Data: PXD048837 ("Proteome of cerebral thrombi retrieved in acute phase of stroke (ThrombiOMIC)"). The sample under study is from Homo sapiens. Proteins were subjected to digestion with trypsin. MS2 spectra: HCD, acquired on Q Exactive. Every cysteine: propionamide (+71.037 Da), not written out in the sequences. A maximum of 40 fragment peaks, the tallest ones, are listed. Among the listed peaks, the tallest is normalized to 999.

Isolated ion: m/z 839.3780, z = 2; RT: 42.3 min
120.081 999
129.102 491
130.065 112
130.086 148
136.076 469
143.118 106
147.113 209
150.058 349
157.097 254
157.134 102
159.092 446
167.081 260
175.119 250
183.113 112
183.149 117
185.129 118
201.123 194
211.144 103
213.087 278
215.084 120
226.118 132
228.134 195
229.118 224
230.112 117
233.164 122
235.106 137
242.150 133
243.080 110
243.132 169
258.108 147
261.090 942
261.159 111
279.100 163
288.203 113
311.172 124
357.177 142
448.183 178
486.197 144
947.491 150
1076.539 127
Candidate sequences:
#1 FGQDFSTFLEAGVEM - tentative, 60%
Neutral mass: 1676.741 Da
Assignments:
120.081: imm(F)
261.090: y2-H2O
150.058: y1
228.134: int. AGV
448.183: b4
279.100: y2
258.108: int. EAG
357.177: int. EAGV